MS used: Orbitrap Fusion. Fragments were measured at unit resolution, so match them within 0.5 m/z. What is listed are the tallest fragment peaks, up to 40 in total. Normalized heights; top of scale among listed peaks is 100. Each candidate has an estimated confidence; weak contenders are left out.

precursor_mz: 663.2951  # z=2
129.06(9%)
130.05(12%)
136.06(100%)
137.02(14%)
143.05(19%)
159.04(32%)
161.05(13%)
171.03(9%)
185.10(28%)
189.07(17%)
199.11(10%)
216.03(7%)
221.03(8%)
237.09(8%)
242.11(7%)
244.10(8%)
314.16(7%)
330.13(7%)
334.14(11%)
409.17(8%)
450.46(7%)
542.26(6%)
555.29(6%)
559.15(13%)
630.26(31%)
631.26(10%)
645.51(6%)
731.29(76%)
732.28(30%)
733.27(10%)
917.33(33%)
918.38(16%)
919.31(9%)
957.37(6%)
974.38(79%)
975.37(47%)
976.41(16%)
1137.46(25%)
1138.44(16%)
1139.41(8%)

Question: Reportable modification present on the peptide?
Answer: Yes, record a heavy SILAC label on R11.

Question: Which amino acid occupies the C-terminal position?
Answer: Arginine, symbol R.

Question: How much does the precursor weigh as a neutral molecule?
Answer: 1324.576 Da; that is (m/z − 1.00728) times 2.

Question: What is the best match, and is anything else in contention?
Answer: STYGWTANMER[+10.0083] (confidence 99%)

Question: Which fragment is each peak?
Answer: 185.10: y(1), 314.16: y(2), 559.15: y(4), 630.26: y(5), 731.29: y(6), 917.33: y(7), 974.38: y(8), 1137.46: y(9), 189.07: b(2), 409.17: b(4), 542.26: y(4)-NH3, 957.37: y(8)-NH3, 171.03: b(2)-H2O, 334.14: b(3)-H2O, 161.05: a(2), 136.06: imm Y, 159.04: imm W, 631.26: y(5) 13C, 732.28: y(6) 13C, 918.38: y(7) 13C, 975.37: y(8) 13C, 1138.44: y(9) 13C

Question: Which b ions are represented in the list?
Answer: b2 and b4.